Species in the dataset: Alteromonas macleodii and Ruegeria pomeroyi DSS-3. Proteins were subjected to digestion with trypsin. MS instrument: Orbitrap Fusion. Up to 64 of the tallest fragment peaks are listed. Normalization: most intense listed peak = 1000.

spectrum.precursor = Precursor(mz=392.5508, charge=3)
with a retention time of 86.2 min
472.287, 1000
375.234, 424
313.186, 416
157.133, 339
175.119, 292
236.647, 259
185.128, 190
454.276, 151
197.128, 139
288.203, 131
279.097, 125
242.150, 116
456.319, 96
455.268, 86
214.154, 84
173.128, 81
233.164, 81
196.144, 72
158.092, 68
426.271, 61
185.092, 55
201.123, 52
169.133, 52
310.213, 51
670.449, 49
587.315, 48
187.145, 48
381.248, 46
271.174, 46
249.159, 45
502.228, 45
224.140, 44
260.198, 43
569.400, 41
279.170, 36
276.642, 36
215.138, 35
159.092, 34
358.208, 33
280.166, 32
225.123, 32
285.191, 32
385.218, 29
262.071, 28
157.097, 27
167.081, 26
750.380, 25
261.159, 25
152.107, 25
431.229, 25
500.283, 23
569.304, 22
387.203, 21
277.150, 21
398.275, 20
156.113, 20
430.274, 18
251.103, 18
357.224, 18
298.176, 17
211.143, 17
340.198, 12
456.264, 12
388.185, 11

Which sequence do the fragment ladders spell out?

For the precursor at m/z 392.5508 in charge state 3+, the neutral mass is 1174.631 Da.

Here is the y series, read from the C-terminus and starting from water plus a proton (19.018):
y1 175.119: +156.101 = R
y2 288.203: +113.084 = L/I
y3 375.234: +87.031 = S
y4 472.287: +97.053 = P
y5 587.315: +115.028 = D
y6 750.380: +163.065 = Y
Subtracting the last y ion from MH+: 425.26 = residues left unassigned

b fragments, read from the N-terminus, starting with one proton (1.007):
b2 185.128: +184.121 = perhaps A + L/I (order unknown)
b3 313.186: +128.058 = Q
b4 426.271: +113.085 = L/I

That gives (184.121 Da)QLYDPSLR; these steps do not settle the rest. Read L as L or I.

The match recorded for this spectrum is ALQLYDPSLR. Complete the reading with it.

- AL: calculated 184.121, observed 184.121
Its calculated mass is 1174.635 Da, and the precursor gives 1174.631.

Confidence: confident
Labelled peaks: [(157.097, "internal PS-28"), (157.133, "a2"), (158.092, "y1-17"), (167.081, "internal PS-18"), (173.128, "internal SL-28"), (175.119, "y1"), (185.092, "internal PS"), (185.128, "b2"), (201.123, "internal SL"), (214.154, "internal LQ-28"), (236.647, "y4^2+"), (242.150, "internal LQ"), (251.103, "internal YD-28"), (271.174, "y2-17"), (279.097, "internal YD"), (280.166, "internal PSL-18"), (285.191, "a3"), (288.203, "y2"), (298.176, "internal PSL"), (313.186, "b3"), (357.224, "y3-18"), (358.208, "y3-17"), (375.234, "y3"), (398.275, "a4"), (426.271, "b4"), (454.276, "y4-18"), (472.287, "y4"), (569.304, "y5-18"), (587.315, "y5"), (750.380, "y6")]